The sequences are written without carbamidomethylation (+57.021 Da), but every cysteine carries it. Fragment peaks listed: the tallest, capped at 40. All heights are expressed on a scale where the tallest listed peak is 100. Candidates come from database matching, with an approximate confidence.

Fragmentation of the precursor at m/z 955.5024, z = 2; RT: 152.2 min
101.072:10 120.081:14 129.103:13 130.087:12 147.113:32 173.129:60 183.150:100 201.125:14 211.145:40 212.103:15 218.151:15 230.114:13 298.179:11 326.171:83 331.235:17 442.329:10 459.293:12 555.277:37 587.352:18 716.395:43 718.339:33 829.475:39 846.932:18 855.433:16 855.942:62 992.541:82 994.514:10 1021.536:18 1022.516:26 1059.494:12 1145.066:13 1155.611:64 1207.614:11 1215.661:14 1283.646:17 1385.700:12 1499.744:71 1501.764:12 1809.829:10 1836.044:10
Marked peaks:
101.072 immonium Q
129.103 y1-H2O
130.087 y1-NH3
147.113 y1
173.129 a2
183.150 internal LP-CO
201.125 b2
211.145 internal LP
212.103 internal TQ-H2O
218.151 y2
230.114 internal TQ
298.179 b3
326.171 internal PID
331.235 y3
459.293 y4
555.277 internal PIDTQ
587.352 y5
716.395 y6
718.339 internal PIDTQY
829.475 y7
846.932 y14-NH3^2
855.433 y14^2
992.541 y8
1155.611 y9
1283.646 y10
1499.744 y12
Best hit: SLPIDTQYYLEQQLAK, 0.99
Mass error: +3.6 ppm; Protein: DNA polymerase delta catalytic subunit (POLD1, P28340); Protein positions: 949-964; Precursor neutral mass: 1908.990 Da

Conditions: Sample organism: Homo sapiens. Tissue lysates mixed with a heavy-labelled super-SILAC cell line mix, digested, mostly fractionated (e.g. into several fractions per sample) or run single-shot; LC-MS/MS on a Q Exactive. Experimental condition: material: cell line. Tandem mass spectra were obtained by HCD.